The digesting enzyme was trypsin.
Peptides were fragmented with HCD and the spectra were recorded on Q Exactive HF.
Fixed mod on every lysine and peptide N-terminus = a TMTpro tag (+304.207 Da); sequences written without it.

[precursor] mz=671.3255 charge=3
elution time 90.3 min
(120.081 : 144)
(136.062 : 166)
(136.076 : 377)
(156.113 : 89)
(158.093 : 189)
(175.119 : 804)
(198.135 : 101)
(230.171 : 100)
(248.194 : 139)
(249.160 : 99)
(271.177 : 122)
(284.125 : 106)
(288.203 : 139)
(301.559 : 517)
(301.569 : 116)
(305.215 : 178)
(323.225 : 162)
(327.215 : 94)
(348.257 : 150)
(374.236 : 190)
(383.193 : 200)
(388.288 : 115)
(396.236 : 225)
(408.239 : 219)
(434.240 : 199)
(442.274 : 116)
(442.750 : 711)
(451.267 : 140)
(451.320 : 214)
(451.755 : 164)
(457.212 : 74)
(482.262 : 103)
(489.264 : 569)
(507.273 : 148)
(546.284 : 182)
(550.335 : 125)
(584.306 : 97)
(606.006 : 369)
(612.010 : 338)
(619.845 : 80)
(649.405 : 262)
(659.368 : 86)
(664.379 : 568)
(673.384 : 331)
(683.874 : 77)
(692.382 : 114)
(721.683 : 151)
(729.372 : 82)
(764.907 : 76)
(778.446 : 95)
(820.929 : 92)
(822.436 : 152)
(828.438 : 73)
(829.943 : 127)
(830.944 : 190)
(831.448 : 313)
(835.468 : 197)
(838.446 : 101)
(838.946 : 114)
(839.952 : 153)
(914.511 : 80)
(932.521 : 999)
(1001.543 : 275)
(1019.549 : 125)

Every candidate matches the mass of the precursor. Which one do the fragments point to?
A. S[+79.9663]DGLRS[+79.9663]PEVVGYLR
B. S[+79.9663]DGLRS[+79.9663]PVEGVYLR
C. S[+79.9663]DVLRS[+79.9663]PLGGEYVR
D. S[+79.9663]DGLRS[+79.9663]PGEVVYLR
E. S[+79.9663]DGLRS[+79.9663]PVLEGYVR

(D)

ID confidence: secure
Fragment ions: 136.08 -> imm Y | 158.09 -> y1-17 | 175.12 -> y1 | 271.18 -> y2-17 | 284.13 -> PGE internal | 288.20 -> y2 | 305.22 -> tag ion | 327.22 -> GLR internal | 383.19 -> PGEV internal | 408.24 -> b5-98^2+ | 434.24 -> y3-17 | 451.27 -> y3 | 482.26 -> PGEVV internal | 489.26 -> b2-98 | 546.28 -> b3-98 | 550.34 -> y4 | 649.41 -> y5 | 659.37 -> b4-98 | 664.38 -> y12-98^2+ | 778.45 -> y6 | 835.47 -> y7 | 914.51 -> y8-18 | 932.52 -> y8 | 1001.54 -> y9-98